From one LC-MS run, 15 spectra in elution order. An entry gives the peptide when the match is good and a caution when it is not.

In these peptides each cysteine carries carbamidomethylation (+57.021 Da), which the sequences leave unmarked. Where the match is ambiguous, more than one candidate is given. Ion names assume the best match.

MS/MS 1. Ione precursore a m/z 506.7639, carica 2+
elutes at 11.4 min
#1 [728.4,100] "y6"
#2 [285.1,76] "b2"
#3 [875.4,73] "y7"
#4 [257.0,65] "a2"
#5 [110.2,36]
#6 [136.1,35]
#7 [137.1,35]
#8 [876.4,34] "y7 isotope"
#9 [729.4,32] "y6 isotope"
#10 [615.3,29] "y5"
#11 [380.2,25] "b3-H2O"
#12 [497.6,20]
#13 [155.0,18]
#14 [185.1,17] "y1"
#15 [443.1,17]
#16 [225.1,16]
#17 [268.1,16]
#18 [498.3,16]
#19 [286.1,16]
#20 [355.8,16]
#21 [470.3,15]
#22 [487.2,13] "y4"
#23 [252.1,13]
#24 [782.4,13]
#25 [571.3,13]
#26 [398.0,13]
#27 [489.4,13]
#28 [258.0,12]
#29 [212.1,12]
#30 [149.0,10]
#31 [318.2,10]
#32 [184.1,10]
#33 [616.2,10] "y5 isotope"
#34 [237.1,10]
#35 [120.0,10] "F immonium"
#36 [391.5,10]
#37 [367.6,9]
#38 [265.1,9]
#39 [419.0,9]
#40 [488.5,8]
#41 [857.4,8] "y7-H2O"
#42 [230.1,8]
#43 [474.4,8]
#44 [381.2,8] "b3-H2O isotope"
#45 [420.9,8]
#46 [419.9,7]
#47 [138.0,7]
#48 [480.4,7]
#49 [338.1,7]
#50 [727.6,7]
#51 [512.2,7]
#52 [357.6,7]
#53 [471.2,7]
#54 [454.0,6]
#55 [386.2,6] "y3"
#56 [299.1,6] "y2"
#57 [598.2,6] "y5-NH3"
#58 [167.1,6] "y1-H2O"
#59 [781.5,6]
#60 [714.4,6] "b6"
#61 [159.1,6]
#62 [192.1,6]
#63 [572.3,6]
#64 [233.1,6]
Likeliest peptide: HFLQTSNR(+10)
Conf.: 99%
Alternatives: none
Formula: C37[13C]6H67N11[15N]4O13
Intensity explained: 49%
Bond coverage: 7 of 7
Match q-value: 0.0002
Taxon: Saccharomyces cerevisiae

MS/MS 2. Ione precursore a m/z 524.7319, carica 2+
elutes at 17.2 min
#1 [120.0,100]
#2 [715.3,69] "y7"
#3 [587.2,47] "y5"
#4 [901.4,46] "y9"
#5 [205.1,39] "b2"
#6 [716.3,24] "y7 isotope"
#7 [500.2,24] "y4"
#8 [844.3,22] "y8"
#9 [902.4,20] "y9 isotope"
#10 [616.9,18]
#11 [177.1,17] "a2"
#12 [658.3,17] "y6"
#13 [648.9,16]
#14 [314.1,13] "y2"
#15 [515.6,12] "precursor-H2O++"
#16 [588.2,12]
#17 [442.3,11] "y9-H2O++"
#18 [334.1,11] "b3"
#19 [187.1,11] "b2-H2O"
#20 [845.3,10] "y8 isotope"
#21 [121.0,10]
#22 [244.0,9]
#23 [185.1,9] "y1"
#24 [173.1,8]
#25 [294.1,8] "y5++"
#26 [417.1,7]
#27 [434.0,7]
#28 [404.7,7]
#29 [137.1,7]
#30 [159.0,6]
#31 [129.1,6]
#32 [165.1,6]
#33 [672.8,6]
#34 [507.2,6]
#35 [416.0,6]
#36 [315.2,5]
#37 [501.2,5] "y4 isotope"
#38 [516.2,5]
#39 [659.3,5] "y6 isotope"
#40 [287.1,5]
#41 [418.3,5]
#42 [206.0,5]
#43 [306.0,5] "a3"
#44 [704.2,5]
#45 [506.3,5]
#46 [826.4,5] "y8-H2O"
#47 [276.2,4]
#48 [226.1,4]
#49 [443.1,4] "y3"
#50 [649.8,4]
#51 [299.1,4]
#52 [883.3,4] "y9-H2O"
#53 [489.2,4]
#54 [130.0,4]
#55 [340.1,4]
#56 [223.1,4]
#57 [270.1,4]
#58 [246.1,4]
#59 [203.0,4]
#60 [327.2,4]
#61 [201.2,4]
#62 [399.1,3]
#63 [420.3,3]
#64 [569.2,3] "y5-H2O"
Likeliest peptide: FGEGASGEER(+10)
Conf.: 99%
Alternatives: none
Formula: C36[13C]6H63N9[15N]4O18
Intensity explained: 57%
Bond coverage: 9 of 9
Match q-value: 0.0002
Taxon: Saccharomyces cerevisiae

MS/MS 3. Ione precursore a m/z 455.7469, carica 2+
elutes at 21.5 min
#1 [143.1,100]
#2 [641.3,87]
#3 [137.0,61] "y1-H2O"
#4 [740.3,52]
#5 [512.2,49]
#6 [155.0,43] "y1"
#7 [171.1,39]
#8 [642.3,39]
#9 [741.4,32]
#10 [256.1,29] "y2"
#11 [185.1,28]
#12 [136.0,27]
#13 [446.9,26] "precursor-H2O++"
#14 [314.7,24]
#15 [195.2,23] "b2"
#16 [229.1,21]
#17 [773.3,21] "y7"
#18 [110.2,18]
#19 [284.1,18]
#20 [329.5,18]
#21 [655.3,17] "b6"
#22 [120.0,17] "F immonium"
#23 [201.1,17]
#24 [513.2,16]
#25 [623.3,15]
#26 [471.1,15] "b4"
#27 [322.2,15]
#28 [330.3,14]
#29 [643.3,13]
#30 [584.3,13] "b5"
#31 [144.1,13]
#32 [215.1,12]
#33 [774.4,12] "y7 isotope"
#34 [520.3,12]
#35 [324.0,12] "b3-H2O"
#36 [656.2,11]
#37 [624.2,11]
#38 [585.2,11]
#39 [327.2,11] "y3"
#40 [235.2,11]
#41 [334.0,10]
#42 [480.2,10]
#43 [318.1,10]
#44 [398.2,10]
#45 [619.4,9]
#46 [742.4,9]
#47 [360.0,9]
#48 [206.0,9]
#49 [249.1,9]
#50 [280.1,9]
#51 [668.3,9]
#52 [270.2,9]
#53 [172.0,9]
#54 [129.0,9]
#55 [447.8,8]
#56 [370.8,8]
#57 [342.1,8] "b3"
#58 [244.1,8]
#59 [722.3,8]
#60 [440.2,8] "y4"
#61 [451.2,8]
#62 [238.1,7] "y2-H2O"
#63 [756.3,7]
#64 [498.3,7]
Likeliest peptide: HGFELATK(+8)
Conf.: 99%
Alternatives: none
Formula: C35[13C]6H63N9[15N]2O12
Intensity explained: 26%
Bond coverage: 7 of 7
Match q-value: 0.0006
Taxon: Saccharomyces cerevisiae

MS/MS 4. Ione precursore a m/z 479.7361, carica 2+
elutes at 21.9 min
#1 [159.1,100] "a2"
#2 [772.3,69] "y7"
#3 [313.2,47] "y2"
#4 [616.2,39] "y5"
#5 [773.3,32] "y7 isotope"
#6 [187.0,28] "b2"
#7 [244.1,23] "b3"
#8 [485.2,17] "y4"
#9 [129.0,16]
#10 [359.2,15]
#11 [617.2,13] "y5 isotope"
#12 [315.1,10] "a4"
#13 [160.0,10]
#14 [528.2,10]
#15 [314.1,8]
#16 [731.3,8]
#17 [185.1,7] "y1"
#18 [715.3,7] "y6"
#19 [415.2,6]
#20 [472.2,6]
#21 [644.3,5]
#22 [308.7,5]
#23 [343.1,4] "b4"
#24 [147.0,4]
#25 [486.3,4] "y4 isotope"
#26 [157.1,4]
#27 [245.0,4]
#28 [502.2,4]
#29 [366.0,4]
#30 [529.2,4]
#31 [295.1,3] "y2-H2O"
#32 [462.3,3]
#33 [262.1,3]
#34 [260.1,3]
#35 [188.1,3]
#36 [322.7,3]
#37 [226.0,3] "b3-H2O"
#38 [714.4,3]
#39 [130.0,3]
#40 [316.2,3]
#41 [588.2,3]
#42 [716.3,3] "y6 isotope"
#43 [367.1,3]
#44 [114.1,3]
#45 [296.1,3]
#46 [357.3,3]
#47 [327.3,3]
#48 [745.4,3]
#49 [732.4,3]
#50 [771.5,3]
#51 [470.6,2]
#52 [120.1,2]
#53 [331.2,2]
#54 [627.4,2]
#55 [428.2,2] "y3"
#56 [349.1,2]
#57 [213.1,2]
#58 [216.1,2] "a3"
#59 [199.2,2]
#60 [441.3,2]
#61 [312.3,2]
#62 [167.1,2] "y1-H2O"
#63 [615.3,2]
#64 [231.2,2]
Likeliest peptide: SVGVMGDQR(+10)
Conf.: 99%
Alternatives: none
Formula: C31[13C]6H65N9[15N]4O14S
Intensity explained: 69%
Bond coverage: 7 of 8
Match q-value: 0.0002
Taxon: Saccharomyces cerevisiae

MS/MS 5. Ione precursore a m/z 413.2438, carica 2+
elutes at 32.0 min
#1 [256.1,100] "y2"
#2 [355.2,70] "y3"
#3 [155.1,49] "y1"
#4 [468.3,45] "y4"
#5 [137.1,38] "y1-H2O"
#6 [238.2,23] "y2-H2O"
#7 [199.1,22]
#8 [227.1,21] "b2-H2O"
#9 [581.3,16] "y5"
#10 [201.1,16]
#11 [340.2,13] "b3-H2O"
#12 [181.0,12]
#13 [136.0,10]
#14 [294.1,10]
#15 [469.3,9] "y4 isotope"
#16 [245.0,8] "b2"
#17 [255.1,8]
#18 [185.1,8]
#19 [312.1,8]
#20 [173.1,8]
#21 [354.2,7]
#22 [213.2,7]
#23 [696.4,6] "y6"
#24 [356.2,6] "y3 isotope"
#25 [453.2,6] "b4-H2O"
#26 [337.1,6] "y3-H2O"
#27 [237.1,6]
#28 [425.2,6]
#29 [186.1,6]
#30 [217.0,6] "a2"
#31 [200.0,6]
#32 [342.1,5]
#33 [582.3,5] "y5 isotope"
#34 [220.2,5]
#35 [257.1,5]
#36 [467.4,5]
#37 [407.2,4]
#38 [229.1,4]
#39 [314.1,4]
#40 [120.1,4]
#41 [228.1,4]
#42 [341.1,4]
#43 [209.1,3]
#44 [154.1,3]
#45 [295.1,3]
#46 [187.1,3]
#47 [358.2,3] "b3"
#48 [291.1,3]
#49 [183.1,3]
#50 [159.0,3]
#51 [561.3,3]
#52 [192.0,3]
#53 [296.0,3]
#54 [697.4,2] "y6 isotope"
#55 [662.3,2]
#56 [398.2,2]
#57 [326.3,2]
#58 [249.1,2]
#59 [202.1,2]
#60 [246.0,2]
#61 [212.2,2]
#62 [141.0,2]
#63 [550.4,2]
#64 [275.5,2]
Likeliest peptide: EDLLVTK(+8)
Conf.: 99%
Alternatives: none
Formula: C30[13C]6H64N6[15N]2O13
Intensity explained: 65%
Bond coverage: 6 of 6
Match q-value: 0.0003
Taxon: Saccharomyces cerevisiae

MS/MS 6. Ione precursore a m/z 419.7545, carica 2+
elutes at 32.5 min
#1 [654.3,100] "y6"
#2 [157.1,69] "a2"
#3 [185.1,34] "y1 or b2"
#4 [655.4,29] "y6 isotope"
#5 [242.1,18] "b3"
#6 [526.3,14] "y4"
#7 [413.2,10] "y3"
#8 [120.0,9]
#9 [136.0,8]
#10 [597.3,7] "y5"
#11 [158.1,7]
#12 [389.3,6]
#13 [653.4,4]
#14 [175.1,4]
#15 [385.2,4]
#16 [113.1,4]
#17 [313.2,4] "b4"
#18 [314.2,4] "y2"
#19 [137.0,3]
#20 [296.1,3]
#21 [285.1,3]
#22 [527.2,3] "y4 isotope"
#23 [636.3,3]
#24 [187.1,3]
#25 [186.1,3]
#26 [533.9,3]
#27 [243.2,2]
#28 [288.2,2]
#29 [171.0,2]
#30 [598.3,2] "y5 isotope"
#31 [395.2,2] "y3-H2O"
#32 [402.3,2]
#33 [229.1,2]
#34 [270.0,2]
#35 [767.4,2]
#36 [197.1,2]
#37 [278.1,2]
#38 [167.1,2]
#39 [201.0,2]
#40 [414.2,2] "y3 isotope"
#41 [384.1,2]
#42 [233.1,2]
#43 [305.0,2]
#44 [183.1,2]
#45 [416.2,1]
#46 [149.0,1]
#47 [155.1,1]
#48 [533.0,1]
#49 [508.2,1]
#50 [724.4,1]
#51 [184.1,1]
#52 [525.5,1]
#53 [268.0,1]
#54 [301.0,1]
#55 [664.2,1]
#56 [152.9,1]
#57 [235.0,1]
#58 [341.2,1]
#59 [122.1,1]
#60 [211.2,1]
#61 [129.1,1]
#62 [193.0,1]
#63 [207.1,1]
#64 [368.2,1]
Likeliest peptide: ALGALVER(+10)
Conf.: 99%
Alternatives: none
Formula: C30[13C]6H65N7[15N]4O11
Intensity explained: 71%
Bond coverage: 5 of 7
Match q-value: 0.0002
Taxon: Saccharomyces cerevisiae

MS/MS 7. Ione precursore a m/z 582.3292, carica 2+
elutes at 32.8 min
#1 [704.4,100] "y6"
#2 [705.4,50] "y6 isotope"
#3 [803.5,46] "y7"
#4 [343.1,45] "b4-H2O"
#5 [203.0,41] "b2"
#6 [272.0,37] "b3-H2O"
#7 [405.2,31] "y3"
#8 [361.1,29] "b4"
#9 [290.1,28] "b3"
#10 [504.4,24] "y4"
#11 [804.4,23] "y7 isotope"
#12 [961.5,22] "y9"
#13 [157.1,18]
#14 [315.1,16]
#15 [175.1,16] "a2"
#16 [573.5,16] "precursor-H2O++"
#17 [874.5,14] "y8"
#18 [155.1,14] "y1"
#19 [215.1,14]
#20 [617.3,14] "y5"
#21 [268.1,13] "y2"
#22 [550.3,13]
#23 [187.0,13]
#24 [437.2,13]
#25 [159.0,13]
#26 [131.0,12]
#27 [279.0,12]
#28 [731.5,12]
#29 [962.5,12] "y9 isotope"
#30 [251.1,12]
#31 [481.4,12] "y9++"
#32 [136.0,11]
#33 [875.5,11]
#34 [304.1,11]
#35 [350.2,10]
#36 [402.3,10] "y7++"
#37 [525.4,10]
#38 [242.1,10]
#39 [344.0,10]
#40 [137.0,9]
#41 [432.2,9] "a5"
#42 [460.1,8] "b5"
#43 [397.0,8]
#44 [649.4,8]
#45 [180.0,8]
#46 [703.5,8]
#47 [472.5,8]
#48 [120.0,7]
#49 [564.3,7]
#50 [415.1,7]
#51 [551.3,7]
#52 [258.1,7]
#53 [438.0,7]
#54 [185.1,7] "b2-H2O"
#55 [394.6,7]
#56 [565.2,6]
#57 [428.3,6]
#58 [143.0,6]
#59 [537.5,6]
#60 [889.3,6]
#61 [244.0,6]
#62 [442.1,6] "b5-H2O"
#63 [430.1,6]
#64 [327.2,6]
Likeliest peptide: SDSAVSIVHLK(+8)
Conf.: 99%
Alternatives: none
Formula: C44[13C]6H86N12[15N]2O17
Intensity explained: 63%
Bond coverage: 9 of 10
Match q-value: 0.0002
Taxon: Saccharomyces cerevisiae

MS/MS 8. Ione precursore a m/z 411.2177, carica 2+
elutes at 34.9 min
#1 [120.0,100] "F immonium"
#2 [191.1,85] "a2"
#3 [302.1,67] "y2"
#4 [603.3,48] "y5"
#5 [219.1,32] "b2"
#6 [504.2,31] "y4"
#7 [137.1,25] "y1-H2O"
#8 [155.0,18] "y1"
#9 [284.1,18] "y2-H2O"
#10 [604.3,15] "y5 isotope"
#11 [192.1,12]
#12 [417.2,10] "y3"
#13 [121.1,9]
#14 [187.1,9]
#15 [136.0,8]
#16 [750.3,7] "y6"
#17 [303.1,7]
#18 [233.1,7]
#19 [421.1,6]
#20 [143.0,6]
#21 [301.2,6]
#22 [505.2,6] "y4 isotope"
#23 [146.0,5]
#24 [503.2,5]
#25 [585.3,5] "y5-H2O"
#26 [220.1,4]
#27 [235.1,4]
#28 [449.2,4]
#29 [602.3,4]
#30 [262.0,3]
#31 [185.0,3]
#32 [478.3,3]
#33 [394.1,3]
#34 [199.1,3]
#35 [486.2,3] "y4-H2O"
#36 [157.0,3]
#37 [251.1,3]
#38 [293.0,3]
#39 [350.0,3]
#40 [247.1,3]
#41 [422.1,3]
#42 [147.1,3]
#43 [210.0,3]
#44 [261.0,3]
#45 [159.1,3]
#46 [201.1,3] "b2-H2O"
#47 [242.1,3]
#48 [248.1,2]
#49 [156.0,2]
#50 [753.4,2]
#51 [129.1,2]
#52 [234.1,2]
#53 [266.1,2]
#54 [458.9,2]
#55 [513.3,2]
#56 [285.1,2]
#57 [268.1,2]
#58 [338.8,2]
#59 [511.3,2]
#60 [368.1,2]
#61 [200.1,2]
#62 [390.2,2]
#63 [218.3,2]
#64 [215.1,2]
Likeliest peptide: AFVSDFK(+8)
Conf.: 99%
Alternatives: none
Formula: C33[13C]6H56N6[15N]2O11
Intensity explained: 72%
Bond coverage: 6 of 6
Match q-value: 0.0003
Taxon: Saccharomyces cerevisiae

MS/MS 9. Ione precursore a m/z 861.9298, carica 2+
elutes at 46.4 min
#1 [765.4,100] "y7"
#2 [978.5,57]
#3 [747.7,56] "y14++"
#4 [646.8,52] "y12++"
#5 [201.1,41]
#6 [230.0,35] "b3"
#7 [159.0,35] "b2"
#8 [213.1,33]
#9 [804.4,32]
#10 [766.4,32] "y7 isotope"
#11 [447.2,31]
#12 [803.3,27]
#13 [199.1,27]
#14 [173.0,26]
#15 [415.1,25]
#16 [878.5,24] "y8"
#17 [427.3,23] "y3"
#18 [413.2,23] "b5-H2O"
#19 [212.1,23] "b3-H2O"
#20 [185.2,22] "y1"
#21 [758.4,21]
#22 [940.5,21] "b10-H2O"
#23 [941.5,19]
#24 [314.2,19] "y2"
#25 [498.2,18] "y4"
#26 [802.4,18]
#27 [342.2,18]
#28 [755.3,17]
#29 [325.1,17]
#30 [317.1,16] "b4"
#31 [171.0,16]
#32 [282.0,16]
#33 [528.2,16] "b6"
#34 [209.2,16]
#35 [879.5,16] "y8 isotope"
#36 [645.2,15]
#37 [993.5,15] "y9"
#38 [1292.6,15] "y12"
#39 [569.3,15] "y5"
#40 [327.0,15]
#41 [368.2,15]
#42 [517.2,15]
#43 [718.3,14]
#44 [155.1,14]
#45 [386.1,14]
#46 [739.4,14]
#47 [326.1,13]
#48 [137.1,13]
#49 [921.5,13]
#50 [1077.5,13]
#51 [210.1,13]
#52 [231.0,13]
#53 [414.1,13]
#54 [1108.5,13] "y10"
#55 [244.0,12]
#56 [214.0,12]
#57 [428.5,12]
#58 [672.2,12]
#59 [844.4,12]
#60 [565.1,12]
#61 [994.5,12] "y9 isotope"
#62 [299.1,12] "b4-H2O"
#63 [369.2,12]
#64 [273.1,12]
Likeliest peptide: SAASNPSDDIPVAAIER(+10)
Conf.: 99%
Alternatives: none
Formula: C65[13C]6H117N17[15N]4O28
Intensity explained: 45%
Bond coverage: 14 of 16
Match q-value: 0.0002
Taxon: Saccharomyces cerevisiae

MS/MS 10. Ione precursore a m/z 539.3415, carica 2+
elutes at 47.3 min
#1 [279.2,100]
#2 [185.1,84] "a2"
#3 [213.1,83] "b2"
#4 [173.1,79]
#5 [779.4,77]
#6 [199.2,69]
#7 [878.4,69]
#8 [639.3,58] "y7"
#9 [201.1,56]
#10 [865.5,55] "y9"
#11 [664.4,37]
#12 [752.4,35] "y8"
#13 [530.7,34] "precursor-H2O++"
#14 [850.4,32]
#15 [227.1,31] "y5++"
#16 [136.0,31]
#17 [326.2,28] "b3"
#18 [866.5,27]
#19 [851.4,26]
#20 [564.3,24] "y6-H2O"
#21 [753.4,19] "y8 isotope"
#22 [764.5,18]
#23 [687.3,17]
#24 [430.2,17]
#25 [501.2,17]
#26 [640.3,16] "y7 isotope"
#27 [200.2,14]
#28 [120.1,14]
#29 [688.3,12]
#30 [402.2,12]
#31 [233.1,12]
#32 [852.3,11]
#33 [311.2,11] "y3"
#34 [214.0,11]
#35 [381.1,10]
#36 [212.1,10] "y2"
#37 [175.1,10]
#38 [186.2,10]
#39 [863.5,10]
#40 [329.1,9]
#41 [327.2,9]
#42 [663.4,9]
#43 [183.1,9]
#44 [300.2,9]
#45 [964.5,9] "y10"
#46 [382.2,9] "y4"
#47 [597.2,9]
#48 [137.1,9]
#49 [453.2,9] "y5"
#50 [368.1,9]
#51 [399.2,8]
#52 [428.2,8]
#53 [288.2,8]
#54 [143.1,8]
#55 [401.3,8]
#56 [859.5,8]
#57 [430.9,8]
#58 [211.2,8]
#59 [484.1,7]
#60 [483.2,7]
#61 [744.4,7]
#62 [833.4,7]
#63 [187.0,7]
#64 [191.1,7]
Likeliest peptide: LVLLGEAAVGK(+8)
Conf.: 99%
Alternatives: none
Formula: C43[13C]6H88N10[15N]2O14
Intensity explained: 35%
Bond coverage: 8 of 10
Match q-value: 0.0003
Taxon: Saccharomyces cerevisiae

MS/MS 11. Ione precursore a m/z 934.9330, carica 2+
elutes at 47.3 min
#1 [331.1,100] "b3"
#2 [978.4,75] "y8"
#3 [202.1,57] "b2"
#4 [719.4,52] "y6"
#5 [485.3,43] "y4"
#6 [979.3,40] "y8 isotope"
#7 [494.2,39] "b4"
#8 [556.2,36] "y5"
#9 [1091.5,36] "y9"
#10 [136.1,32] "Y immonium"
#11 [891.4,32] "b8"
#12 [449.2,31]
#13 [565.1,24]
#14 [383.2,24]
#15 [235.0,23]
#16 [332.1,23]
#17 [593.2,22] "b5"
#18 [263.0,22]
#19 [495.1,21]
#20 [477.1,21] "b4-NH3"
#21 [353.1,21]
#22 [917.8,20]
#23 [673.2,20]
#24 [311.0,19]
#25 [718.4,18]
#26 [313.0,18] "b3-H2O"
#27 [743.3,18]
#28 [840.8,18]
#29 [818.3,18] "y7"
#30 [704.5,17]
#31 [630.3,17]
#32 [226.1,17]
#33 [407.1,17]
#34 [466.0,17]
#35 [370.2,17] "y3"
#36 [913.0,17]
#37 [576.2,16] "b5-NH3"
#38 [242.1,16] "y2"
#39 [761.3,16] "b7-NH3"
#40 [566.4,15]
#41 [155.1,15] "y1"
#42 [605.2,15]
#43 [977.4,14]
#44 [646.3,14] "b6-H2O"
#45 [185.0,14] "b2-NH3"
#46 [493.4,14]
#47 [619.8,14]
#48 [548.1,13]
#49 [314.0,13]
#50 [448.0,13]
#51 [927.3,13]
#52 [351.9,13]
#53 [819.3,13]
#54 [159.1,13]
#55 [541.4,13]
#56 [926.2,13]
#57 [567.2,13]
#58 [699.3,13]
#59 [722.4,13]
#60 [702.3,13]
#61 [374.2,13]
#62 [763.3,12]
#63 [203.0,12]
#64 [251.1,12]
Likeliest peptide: SNEYVANICVYADQSK(+8)
Conf.: 99%
Alternatives: none
Formula: C73[13C]6H121N19[15N]2O29S
Intensity explained: 51%
Bond coverage: 13 of 15
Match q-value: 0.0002
Taxon: Saccharomyces cerevisiae

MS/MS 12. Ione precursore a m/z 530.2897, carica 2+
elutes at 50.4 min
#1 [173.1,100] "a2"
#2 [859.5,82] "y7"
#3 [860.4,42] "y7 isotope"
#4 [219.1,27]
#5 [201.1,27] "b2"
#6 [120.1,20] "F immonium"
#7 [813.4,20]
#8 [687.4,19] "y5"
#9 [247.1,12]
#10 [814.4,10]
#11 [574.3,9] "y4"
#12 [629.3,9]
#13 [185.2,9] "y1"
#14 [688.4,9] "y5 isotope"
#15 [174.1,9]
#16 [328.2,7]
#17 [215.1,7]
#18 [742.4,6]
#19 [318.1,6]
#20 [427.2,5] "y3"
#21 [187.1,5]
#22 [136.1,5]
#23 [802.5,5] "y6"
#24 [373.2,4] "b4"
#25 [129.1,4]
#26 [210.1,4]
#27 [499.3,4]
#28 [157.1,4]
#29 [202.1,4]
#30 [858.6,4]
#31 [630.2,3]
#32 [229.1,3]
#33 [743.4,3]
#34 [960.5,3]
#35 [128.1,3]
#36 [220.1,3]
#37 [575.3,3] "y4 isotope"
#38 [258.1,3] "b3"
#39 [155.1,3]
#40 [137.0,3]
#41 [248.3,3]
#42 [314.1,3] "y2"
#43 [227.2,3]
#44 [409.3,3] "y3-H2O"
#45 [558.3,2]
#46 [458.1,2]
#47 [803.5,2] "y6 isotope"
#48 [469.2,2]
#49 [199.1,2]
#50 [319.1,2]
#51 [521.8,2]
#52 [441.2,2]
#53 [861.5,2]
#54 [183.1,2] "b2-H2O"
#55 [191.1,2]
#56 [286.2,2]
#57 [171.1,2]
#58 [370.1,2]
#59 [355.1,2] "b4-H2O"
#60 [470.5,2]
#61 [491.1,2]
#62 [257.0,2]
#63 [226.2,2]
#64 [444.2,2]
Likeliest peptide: TVGDLFLER(+10)
Conf.: 99%
Alternatives: none
Formula: C41[13C]6H76N8[15N]4O15
Intensity explained: 62%
Bond coverage: 7 of 8
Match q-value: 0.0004
Taxon: Saccharomyces cerevisiae

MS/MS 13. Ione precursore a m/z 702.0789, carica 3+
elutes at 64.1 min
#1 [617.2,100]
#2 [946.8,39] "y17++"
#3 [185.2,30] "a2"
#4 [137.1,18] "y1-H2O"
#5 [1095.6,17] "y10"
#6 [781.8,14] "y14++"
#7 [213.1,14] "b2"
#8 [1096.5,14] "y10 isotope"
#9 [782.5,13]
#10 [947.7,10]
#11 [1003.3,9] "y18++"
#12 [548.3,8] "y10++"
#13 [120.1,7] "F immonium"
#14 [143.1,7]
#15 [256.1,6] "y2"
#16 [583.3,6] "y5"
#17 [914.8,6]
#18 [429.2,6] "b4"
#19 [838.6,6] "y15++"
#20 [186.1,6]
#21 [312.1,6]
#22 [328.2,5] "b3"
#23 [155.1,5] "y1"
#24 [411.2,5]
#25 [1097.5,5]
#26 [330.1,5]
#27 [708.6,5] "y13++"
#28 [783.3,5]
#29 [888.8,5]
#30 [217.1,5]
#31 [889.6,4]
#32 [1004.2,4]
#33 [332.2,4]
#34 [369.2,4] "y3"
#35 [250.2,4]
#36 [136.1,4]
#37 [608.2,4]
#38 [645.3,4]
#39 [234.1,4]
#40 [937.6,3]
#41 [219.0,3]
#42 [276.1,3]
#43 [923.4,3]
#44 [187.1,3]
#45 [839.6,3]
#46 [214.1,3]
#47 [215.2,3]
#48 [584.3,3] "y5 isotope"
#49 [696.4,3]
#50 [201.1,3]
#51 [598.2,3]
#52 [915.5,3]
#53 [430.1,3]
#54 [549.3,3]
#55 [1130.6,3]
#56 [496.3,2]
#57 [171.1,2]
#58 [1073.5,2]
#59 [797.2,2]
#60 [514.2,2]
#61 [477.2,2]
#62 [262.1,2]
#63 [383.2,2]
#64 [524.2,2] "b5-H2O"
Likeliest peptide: VLDTIFALK(+8)PSNVDTLLTK(+8)
Conf.: 99%
Alternatives: none
Formula: C84[13C]12H162N18[15N]4O29
Intensity explained: 45%
Bond coverage: 11 of 18
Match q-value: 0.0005
Taxon: Saccharomyces cerevisiae

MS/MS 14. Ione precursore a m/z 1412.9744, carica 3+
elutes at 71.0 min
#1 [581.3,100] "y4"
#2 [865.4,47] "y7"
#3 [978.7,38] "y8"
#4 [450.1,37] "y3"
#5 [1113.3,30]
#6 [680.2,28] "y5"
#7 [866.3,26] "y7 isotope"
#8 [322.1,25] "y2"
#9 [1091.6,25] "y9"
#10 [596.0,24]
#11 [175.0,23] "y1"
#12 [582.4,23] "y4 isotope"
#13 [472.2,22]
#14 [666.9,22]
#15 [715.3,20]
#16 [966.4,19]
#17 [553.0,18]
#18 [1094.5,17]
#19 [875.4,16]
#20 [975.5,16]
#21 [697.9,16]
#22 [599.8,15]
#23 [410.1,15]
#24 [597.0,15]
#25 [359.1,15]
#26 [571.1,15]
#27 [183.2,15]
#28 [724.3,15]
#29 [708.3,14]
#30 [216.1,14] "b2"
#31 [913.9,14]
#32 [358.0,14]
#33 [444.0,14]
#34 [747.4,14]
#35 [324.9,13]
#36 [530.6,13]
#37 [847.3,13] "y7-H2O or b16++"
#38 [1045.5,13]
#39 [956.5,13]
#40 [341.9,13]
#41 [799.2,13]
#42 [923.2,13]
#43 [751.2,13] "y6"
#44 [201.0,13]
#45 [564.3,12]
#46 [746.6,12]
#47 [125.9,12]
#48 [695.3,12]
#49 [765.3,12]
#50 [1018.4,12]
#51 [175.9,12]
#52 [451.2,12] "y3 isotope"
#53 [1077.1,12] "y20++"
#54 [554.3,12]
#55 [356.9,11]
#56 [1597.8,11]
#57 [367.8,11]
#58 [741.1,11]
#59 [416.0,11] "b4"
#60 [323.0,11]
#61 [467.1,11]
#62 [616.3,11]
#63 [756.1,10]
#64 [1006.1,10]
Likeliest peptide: SQISTNYDAIENAATNDSTSNSASNSGSDQNLINAVMQFR selected as M+1
Conf.: 80%
Alternatives: SQISTN(deam)YDAIENAATNDSTSNSASNSGSDQNLINAVMQFR 5%
The extra dalton could be deamidation or an isotope peak.
Taxon: Saccharomyces cerevisiae

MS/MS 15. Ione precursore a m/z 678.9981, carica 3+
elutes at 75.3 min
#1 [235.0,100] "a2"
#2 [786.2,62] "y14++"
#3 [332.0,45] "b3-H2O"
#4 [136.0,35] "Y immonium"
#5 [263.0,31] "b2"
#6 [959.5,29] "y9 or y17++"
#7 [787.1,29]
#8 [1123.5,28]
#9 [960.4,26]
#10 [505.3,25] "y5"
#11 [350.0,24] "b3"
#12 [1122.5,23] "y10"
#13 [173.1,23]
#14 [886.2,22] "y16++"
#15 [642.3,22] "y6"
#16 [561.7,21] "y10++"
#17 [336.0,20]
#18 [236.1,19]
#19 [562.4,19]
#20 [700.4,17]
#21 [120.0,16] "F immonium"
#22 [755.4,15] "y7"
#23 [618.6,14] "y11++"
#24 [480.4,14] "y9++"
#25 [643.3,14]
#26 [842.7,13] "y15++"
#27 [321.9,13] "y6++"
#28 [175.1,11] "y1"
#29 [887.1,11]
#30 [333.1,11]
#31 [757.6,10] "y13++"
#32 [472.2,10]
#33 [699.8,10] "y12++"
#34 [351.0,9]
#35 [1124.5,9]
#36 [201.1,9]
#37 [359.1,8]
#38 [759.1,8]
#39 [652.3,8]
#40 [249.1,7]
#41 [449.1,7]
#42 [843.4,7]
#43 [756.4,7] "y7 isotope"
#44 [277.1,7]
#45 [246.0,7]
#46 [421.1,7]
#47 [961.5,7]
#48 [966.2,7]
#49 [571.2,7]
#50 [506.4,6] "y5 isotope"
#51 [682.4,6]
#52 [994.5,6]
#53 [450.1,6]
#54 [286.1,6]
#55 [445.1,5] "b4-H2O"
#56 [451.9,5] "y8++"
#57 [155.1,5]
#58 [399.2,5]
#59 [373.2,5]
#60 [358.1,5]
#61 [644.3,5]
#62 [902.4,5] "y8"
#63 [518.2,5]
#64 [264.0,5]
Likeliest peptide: DFSIGDYIYGFIHGSSVR selected as M+2
Conf.: 99%
Alternatives: none
Formula: C94H133N23O28
Intensity explained: 60%
Bond coverage: 13 of 17
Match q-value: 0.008

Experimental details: Organism of origin: Saccharomyces cerevisiae. Recorded for this sample: material: chromatin fraction. The protease used was trypsin. Run on Orbitrap Fusion, fragmented with HCD. Fragment tolerance: 0.5 m/z.